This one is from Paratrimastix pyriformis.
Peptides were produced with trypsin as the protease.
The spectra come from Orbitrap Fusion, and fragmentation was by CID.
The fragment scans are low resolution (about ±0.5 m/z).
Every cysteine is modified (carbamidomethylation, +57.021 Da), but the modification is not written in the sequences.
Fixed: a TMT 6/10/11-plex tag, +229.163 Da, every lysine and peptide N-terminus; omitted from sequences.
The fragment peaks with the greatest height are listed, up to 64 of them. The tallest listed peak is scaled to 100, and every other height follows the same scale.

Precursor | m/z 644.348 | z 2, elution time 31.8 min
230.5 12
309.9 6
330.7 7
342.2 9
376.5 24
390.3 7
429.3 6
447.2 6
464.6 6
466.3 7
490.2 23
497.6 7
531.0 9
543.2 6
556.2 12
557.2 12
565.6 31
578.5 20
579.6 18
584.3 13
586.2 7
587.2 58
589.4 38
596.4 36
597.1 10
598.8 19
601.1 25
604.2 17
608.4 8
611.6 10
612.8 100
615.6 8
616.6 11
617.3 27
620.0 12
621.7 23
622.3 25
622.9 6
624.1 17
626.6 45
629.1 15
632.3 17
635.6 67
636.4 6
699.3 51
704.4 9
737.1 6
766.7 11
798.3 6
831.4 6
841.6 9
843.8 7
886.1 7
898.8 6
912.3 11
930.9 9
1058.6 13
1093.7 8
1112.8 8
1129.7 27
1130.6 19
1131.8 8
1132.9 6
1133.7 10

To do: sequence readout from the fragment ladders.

The precursor at m/z 644.348 with charge 2+ has a neutral mass of 1286.681 Da.

y ions in order from the C-terminus, measured from water plus a proton (19.018):
y2 490.2: +471.2 = a gap, perhaps K(+229.16) + N
y3 589.4: +99.2 = V
y4 704.4: +115.0 = D
y5 841.6: +137.2 = H
What remains between the final y ion and the whole peptide (MH+)? 446.1 = a gap, perhaps C(+57.02) + G, after taking off the terminal +229.16

We read the b series from the N-terminus, starting from a proton (1.007):
b1 390.3: +389.3 = C(+57.02) with the terminal +229.16
b2 447.2: +56.9 = G
b3 584.3: +137.1 = H
b4 699.3: +115.0 = D
b5 798.3: +99.0 = V
b6 912.3: +114.0 = N
From: last b ion; to: whole peptide (MH+ - H2O); difference: 357.4 = K(+229.16)

The spectrum matches CGHDVNK, whose calculated mass is 1286.681 Da.

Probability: 99%
Fragment assignments: prec-H2O++ at 635.6 | b4+ at 699.3 | y3+ at 589.4 | y2+ at 490.2 | b3+ at 584.3 | a3+ at 556.2 | b6+ at 912.3 | y4+ at 704.4 | y5+ at 841.6 | b1+ at 390.3 | b5+ at 798.3 | b2+ at 447.2 | b2-H2O+ at 429.3